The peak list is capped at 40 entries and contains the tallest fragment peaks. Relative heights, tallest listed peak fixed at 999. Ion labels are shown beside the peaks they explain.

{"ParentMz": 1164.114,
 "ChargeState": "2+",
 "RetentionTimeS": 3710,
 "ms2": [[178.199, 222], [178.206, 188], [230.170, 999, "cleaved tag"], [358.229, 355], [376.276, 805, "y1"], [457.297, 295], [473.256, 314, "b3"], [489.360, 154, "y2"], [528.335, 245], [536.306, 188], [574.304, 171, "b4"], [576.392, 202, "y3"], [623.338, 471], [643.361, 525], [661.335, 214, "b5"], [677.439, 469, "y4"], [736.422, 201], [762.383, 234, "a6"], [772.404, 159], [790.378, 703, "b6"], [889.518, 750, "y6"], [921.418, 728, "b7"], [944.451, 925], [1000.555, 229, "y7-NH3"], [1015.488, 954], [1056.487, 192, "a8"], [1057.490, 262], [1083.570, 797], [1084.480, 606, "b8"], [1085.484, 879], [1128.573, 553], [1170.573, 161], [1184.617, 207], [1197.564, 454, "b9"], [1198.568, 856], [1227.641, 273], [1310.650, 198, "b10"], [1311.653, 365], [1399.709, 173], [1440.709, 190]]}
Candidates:
* (tmt)-GGETSEMYLIQPDTSIK(tmt) | 0.99
Formula: C96[13C]8H169N21[15N]2O34S
Intensity explained: 44%
Order taken from the database: G1-E3, P12-D13

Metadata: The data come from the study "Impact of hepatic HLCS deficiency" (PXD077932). Organism(s): Mus musculus. The sample: run type: fraction series; material: liver; genotype: Hlcs floxed; time: 24 h fasted; tmt mix: eGFP-injected control and iCre-injected Hlcs liver knockout; fraction: 13. Peptides were produced with trypsin as the protease. Instrument = Orbitrap Fusion Lumos; fragmentation = HCD.